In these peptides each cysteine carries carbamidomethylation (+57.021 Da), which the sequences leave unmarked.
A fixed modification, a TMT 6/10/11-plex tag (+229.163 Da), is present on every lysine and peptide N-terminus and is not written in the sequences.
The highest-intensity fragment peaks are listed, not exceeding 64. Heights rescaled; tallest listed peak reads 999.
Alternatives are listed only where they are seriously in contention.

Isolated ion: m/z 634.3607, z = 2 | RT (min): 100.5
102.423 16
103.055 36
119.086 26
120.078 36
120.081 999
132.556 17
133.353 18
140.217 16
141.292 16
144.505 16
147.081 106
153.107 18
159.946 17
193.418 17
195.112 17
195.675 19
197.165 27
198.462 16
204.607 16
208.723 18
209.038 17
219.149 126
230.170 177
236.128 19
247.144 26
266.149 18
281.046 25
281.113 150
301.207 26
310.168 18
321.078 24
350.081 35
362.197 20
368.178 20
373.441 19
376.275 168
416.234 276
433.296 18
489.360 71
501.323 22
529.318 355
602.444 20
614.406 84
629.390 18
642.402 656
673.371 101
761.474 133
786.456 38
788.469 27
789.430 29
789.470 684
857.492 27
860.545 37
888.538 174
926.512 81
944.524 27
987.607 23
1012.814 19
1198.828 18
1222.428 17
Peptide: ADLIFVVFD
How sure: 0.99
Modified residues: only the fixed ones
Formula: C59[13C]4H95N10[15N]O16
Calculated monoisotopic mass: 1266.7063 Da
Precursor mass error: +0.4 ppm
Explained intensity: 74%
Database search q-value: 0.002
From protein: Sarcalumenin (Srl, Q7TQ48)
Residues: 217-225
Organism: Mus musculus
Neutral mass: 1266.707 Da
Peptide ends: one end was not made by the enzyme
Order taken from the database: F8-D9
Ion assignments: imm. F at 120.081; internal FV-CO at 219.149; whole tag at 230.170; internal FV at 247.144; y2 at 281.113; b1 at 301.207; b2 at 416.234; a3 at 501.323; b3 at 529.318; a4 at 614.406; b4 at 642.402; a5 at 761.474; b5 at 789.470; a6 at 860.545; b6 at 888.538; b7 at 987.607

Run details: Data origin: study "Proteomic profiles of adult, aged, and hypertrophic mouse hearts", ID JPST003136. Sample species: Mus musculus. The sample: strain: C57BL/6J; material: heart left ventricle. Peptides were generated by digestion with trypsin. Acquired on Q Exactive with HCD.